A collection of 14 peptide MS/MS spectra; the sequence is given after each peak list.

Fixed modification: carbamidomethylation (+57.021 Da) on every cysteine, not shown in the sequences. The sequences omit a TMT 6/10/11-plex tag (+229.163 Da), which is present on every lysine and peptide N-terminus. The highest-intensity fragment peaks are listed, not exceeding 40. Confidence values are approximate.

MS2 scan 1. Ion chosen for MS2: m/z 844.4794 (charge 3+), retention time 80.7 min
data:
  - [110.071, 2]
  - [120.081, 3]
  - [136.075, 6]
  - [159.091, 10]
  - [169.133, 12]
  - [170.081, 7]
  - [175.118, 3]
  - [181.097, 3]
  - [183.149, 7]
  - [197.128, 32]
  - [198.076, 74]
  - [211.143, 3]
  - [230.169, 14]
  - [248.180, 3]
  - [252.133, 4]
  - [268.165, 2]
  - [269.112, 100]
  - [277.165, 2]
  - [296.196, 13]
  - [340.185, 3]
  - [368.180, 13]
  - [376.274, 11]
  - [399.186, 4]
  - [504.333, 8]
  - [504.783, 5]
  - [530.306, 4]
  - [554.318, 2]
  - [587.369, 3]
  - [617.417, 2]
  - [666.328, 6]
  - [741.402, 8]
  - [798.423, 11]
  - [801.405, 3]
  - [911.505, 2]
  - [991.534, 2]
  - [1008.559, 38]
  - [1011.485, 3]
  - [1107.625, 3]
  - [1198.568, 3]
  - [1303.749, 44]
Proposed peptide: EDIKDYYTDLSILQK - high, 90%
Calculated mass: 2530.4139 Da; Precursor mass error: +1.0 ppm; Bond coverage: 5 of 14; Species: Mus musculus
Interpreted peaks:
230.169	whole tag
376.274	y1
504.333	y2
136.075	immonium Y
530.306	b5 2+
801.405	b9 2+
617.417	y3

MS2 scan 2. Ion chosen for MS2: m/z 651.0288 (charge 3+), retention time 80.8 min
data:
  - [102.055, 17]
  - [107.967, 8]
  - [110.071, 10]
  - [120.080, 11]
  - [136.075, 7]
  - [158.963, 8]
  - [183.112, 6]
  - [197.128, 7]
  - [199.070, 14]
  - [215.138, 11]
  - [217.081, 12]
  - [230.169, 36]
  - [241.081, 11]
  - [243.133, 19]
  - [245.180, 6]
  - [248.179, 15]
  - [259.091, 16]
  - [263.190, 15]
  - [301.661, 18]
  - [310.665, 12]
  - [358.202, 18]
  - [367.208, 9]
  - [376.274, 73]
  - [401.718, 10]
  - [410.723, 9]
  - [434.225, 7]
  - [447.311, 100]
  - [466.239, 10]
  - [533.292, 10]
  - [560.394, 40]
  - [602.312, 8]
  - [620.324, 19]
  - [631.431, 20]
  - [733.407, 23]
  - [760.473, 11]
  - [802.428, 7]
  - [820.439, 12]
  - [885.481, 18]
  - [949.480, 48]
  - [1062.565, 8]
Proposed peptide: GM[+15.9949]VSLSEIEEALAK - very high, 99%
Calculated mass: 1950.0749 Da; Precursor mass error: -5.3 ppm; Bond coverage: 12 of 13; Species: Mus musculus
Interpreted peaks:
447.311	y2
376.274	y1
949.480	b7
560.394	y3
230.169	whole tag
733.407	b5
631.431	y4
243.133	int(EI)
620.324	b4
885.481	b7-CH4SO
102.055	immonium E
259.091	int(EE)
199.070	int(SE-H2O)
820.439	b6
217.081	int(SE)
241.081	int(EE-H2O)
760.473	y5
215.138	int(EI-CO)
533.292	b3
602.312	b4-H2O
1062.565	b8
802.428	b6-H2O
434.225	b2

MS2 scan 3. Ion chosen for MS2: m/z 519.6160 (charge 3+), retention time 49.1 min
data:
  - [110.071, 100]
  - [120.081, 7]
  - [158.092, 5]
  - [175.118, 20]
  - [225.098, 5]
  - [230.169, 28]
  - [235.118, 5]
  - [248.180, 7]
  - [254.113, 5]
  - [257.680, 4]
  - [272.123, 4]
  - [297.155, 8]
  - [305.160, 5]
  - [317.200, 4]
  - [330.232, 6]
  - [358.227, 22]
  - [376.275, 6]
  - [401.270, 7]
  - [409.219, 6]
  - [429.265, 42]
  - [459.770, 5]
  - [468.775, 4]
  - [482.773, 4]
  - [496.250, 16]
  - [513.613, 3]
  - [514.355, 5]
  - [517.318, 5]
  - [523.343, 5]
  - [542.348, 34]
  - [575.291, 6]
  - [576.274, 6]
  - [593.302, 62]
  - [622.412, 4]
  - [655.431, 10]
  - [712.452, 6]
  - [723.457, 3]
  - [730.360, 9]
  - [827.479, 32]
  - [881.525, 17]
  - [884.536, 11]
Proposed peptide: QAILGDHPSSFR - very high, 99%
Calculated mass: 1555.8310 Da; Precursor mass error: -3.1 ppm; Bond coverage: 10 of 11; Species: Mus musculus
Interpreted peaks:
110.071	immonium H
593.302	y5
429.265	b2
542.348	b3
827.479	b6
230.169	whole tag
358.227	b1
175.118	y1
496.250	y4
655.431	b4
730.360	y6
297.155	y5 2+
120.081	immonium F
401.270	a2
330.232	a1
409.219	y3
575.291	y5-H2O
712.452	b5
576.274	y5-NH3
158.092	y1-NH3
235.118	int(HP)
514.355	a3
305.160	y2-NH3
254.113	int(PSS-H2O)
482.773	b7 2+
272.123	int(PSS)
513.613	precursor-H2O 3+

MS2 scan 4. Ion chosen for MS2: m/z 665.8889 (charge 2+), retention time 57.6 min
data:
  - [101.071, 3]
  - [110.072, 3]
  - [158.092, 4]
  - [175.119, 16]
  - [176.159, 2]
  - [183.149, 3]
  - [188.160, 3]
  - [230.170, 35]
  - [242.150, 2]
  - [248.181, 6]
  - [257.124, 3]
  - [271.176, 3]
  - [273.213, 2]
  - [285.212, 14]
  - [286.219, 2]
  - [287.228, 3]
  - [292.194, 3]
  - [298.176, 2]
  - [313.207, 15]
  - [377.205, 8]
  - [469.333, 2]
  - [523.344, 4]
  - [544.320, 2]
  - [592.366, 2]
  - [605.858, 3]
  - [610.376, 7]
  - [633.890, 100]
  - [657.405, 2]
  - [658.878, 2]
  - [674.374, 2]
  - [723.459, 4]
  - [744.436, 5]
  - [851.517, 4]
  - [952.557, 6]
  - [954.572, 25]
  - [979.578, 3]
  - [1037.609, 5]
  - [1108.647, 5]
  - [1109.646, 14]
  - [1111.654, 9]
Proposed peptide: M[+15.9949]PISLQQIR - very high, 99%
Calculated mass: 1329.7641 Da; Precursor mass error: -0.7 ppm; Bond coverage: 5 of 8; Species: Mus musculus
Interpreted peaks:
633.890	precursor-CH4SO 2+
230.170	whole tag
954.572	y8
175.119	y1
377.205	b1
610.376	b4-CH4SO
744.436	y6
723.459	b5-CH4SO
851.517	b6-CH4SO
523.344	b3-CH4SO
158.092	y1-NH3
101.071	immonium Q
271.176	y2-NH3
979.578	b7-CH4SO
544.320	y4
674.374	b4
657.405	y5

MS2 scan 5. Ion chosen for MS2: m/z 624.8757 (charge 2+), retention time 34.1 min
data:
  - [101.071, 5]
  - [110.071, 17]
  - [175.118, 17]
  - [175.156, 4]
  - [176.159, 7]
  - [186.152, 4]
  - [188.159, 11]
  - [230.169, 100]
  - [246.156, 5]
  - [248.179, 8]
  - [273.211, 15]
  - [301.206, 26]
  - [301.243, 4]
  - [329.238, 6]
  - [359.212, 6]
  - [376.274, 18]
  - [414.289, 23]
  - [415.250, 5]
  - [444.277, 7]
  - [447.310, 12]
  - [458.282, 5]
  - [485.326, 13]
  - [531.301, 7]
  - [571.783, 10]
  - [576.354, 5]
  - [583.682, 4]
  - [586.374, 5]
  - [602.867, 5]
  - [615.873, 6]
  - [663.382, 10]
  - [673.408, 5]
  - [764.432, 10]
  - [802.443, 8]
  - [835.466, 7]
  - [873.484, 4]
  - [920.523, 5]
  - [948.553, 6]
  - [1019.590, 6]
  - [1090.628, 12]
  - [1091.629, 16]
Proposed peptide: ALATSEAK - high, 90%
Calculated mass: 1247.7491 Da; Precursor mass error: -9.8 ppm; Bond coverage: 7 of 7; Species: Mus musculus
Interpreted peaks:
230.169	whole tag
301.206	b1
414.289	b2
376.274	y1
273.211	a1
485.326	b3
447.310	y2
764.432	y5
663.382	y4
802.443	b6
835.466	y6
948.553	y7
615.873	precursor-H2O 2+
586.374	b4
576.354	y3
673.408	b5
873.484	b7

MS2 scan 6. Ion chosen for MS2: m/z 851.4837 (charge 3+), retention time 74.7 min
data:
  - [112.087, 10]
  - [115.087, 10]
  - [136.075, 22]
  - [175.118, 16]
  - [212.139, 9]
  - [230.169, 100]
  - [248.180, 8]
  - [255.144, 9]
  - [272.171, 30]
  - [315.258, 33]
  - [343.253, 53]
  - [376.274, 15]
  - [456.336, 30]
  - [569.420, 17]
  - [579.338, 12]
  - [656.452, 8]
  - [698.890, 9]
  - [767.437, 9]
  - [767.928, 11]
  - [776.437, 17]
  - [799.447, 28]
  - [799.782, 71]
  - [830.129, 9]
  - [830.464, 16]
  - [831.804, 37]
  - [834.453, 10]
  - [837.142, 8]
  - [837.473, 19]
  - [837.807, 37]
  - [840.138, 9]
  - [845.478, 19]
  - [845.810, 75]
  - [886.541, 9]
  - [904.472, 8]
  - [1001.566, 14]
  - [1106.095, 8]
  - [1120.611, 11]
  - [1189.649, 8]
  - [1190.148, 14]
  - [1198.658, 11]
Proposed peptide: IILSTEDRYIVTQYSLRPR - very high, 99%
Calculated mass: 2551.4325 Da; Precursor mass error: -1.3 ppm; Bond coverage: 9 of 18; Species: Mus musculus
Interpreted peaks:
230.169	whole tag
845.810	precursor-NH3 3+
343.253	b1
315.258	a1
272.171	y2
456.336	b2
136.075	immonium Y
845.478	precursor-H2O 3+
776.437	y12 2+
569.420	b3
175.118	y1
1001.566	b7
579.338	b8 2+
767.928	y12-NH3 2+
112.087	immonium R-NH3
886.541	b6
255.144	y2-NH3
767.437	y12-H2O 2+
656.452	b4

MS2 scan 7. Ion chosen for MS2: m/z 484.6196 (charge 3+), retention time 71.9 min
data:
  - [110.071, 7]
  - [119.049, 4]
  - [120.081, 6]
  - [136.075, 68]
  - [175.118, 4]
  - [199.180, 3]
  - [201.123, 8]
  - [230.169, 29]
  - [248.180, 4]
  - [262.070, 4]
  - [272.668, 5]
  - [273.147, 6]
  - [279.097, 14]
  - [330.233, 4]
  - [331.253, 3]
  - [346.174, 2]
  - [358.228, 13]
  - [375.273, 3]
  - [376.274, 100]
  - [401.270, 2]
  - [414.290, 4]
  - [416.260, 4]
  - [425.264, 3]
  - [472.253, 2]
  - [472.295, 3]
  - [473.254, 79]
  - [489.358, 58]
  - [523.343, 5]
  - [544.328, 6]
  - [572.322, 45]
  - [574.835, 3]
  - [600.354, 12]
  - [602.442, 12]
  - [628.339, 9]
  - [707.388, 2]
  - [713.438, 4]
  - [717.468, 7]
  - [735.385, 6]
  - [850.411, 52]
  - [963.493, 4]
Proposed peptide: QDVYDLLK - very high, 99%
Calculated mass: 1450.8437 Da; Precursor mass error: -4.6 ppm; Bond coverage: 7 of 7; Species: Mus musculus
Interpreted peaks:
376.274	y1
473.254	b2
136.075	immonium Y
489.358	y2
850.411	b5
572.322	b3
230.169	whole tag
279.097	int(YD)
358.228	b1
602.442	y3
717.468	y4
544.328	a3
735.385	b4
330.233	a1
963.493	b6
707.388	a4

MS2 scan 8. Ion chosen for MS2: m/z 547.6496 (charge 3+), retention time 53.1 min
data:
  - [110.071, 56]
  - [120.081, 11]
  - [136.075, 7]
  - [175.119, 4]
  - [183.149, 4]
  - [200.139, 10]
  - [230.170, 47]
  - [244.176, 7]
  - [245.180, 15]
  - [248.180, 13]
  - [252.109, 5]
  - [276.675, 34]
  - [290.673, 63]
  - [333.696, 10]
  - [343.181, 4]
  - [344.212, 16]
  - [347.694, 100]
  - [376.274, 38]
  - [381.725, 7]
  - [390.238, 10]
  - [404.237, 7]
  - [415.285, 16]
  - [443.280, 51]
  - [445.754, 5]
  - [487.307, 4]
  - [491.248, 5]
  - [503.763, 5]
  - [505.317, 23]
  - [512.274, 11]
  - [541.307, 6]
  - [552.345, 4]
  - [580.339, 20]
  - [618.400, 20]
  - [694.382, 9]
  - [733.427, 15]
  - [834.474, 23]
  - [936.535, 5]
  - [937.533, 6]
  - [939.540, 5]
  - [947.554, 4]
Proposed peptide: NVHNITDLEK - very high, 99%
Calculated mass: 1639.9299 Da; Precursor mass error: -1.8 ppm; Bond coverage: 9 of 9; Species: Mus musculus
Interpreted peaks:
347.694	b4 2+
290.673	b3 2+
110.071	immonium H
443.280	b2
230.170	whole tag
376.274	y1
505.317	y2
834.474	y5
580.339	b3
618.400	y3
415.285	a2
344.212	b1
733.427	y4
512.274	b7 2+
694.382	b4
404.237	b5 2+
503.763	b7-NH3 2+
252.109	int(HN)
445.754	b6-H2O 2+
487.307	y2-H2O
552.345	a3
947.554	y6

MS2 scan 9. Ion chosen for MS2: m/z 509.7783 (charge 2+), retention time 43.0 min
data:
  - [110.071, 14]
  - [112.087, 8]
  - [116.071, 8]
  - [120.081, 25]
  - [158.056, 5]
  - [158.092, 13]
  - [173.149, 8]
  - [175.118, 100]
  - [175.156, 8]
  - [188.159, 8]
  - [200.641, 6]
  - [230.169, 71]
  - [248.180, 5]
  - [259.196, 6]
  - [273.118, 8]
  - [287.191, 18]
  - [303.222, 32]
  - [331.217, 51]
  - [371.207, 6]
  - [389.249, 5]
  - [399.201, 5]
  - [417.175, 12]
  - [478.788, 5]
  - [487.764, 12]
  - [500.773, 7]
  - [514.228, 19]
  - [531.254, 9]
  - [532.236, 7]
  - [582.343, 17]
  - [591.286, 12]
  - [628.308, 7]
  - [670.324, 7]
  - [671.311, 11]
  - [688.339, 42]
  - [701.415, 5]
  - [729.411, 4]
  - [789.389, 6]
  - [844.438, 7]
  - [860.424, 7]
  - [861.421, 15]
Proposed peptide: TPPGFDR - very high, 99%
Calculated mass: 1017.5446 Da; Precursor mass error: -2.5 ppm; Bond coverage: 5 of 6; Species: Mus musculus
Interpreted peaks:
175.118	y1
230.169	whole tag
331.217	b1
688.339	y6
303.222	a1
120.081	immonium F
514.228	int(PPGFD)
582.343	b4
158.092	y1-NH3
591.286	y5
417.175	int(PGFD)
671.311	y6-NH3
273.118	y2-NH3
112.087	immonium R-NH3
500.773	precursor-H2O 2+
844.438	b6
670.324	y6-H2O
399.201	int(PPGF)
701.415	a5
729.411	b5

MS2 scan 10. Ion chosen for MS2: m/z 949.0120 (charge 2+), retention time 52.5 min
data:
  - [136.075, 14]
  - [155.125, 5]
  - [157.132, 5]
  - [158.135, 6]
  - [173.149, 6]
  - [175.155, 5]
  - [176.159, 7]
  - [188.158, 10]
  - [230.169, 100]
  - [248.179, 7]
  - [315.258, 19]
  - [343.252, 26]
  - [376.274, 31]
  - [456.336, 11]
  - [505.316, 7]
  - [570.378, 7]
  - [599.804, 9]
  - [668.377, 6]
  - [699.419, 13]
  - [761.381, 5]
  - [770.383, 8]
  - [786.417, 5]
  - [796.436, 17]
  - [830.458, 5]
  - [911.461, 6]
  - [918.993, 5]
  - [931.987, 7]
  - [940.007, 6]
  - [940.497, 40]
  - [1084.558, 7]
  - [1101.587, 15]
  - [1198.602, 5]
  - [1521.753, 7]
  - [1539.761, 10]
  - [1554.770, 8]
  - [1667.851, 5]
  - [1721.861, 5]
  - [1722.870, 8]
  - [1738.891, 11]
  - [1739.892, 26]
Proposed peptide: ILNEMRDQYEK - very high, 99%
Calculated mass: 1896.0181 Da; Precursor mass error: -4.5 ppm; Bond coverage: 10 of 10
Interpreted peaks:
230.169	whole tag
940.497	precursor-NH3 2+
376.274	y1
343.252	b1
315.258	a1
796.436	y4
1101.587	b7
136.075	immonium Y
699.419	b4
456.336	b2
599.804	y7 2+
1554.770	y10
570.378	b3
1521.753	b10
505.316	y2
1084.558	b7-NH3
668.377	y3
940.007	precursor-H2O 2+
911.461	y5
1198.602	y7
830.458	b5
761.381	b10 2+

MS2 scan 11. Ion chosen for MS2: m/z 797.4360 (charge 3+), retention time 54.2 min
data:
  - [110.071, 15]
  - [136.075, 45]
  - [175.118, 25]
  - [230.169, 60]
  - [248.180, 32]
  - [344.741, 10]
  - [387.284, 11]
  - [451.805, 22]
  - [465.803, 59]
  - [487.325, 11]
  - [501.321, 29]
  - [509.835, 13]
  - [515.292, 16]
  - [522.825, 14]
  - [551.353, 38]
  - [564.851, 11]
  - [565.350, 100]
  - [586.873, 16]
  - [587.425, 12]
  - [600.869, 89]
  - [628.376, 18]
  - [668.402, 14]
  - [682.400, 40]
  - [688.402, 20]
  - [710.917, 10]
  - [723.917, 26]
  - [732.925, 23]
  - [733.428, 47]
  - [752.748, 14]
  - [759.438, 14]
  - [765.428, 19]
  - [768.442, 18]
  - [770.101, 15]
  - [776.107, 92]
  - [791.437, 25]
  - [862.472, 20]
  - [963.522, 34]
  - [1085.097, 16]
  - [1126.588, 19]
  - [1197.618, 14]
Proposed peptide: TKLEAQAYTAYLSGM[+15.9949]LR - high, 95%
Calculated mass: 2389.3081 Da; Precursor mass error: -9.2 ppm; Bond coverage: 9 of 16; Species: Mus musculus
Interpreted peaks:
565.350	b6 2+
776.107	precursor-CH4SO 3+
600.869	b7 2+
230.169	whole tag
465.803	b4 2+
136.075	immonium Y
682.400	b8 2+
963.522	y9-CH4SO
501.321	b5 2+
723.917	b9-H2O 2+
791.437	precursor-H2O 3+
175.118	y1
732.925	b9 2+
862.472	y8-CH4SO
1126.588	y10-CH4SO
628.376	y6-CH4SO
768.442	b10 2+
515.292	y5-CH4SO
759.438	b10-H2O 2+
1197.618	y11-CH4SO
344.741	b2 2+

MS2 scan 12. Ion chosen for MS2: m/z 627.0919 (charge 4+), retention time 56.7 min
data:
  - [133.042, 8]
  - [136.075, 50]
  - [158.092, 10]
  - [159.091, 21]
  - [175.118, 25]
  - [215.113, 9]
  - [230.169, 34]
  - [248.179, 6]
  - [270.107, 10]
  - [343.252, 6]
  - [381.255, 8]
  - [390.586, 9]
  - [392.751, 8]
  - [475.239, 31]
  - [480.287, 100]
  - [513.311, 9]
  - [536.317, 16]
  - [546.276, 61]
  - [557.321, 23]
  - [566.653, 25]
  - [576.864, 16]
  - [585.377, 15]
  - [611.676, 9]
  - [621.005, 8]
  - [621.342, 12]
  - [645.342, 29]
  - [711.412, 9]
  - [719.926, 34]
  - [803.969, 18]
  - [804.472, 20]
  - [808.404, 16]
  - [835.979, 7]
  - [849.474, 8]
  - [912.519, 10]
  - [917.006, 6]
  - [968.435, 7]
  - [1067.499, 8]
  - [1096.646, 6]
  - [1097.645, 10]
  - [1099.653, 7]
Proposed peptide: RNVNVKPGDVCYVAGWGR - high, 90%
Calculated mass: 2504.3476 Da; Precursor mass error: -3.6 ppm; Bond coverage: 8 of 17; Species: Mus musculus
Interpreted peaks:
480.287	b9 3+
546.276	y5
136.075	immonium Y
230.169	whole tag
719.926	b9 2+
475.239	y4
645.342	y6
566.653	b11 3+
175.118	y1
159.091	immonium W
808.404	y7
576.864	b6-NH3 2+
585.377	b6 2+
621.342	b12 3+ iso1
270.107	int(PGD)
158.092	y1-NH3
390.586	b6 3+
513.311	b10 3+
711.412	b9-NH3 2+
215.113	y2-NH3
849.474	b11 2+
621.005	b12 3+
133.042	immonium C(cam)
1067.499	y9
968.435	y8

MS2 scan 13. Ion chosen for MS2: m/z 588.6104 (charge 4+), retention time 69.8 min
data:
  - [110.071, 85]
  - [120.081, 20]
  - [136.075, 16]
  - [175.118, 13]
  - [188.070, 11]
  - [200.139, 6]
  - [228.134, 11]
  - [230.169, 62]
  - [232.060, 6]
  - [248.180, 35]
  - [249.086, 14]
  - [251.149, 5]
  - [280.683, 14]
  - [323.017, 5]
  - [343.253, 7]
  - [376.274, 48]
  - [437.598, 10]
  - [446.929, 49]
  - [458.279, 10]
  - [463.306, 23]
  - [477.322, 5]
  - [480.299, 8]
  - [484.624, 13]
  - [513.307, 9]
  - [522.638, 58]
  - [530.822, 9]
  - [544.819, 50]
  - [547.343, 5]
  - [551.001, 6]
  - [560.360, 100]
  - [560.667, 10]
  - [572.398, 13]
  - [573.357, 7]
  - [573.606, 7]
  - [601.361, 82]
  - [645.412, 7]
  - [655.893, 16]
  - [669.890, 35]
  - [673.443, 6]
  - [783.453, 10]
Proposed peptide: LDSGKELHINLIPSK - very high, 99%
Calculated mass: 2350.4193 Da; Precursor mass error: -2.9 ppm; Bond coverage: 12 of 14; Species: Mus musculus
Interpreted peaks:
560.360	y3
110.071	immonium H
601.361	b7 2+
230.169	whole tag
522.638	b10 3+
544.819	b6 2+
446.929	b8 3+
376.274	y1
669.890	b8 2+
463.306	y2
280.683	y3 2+
484.624	b9 3+
228.134	int(IN)
783.453	b10 2+
458.279	b2
480.299	b5 2+
343.253	b1
673.443	y4
200.139	int(IN-CO)
251.149	int(LH)

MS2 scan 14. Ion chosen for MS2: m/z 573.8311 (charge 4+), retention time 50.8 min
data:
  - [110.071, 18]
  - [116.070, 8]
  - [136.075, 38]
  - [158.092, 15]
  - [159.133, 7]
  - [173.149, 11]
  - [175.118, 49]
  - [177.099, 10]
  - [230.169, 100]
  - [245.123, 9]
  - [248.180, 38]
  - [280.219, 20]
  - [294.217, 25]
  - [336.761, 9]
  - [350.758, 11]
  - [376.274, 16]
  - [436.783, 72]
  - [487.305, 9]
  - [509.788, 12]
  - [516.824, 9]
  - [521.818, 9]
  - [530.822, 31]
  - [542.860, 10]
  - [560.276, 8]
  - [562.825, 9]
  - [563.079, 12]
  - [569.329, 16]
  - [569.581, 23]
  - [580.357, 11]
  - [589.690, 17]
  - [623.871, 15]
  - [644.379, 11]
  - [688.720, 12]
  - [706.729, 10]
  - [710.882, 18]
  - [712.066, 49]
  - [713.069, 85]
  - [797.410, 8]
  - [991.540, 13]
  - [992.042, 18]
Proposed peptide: KIGDTSVSYKYTSR - very high, 99%
Calculated mass: 2291.3094 Da; Precursor mass error: -6.1 ppm; Bond coverage: 9 of 13; Species: Mus musculus
Interpreted peaks:
230.169	whole tag
436.783	b4 2+
175.118	y1
136.075	immonium Y
530.822	b6 2+
294.217	b1 2+
569.581	precursor-NH3 4+
710.882	y10 2+
589.690	b10 3+
569.329	precursor-H2O 4+
158.092	y1-NH3
623.871	b8 2+
350.758	b2 2+
580.357	b7 2+
487.305	b5 2+
521.818	b6-H2O 2+
245.123	y2-NH3

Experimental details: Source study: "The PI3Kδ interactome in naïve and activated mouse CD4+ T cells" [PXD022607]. Derived from Mus musculus. The sample: material: CD4+ T cell blasts; extract: streptavidin affinity purification; mixed: p110δ-AviTag vs control pull-down, unstimulated vs TCR-stimulated. Proteolytic enzyme: trypsin. Measured on Q Exactive Plus (HCD).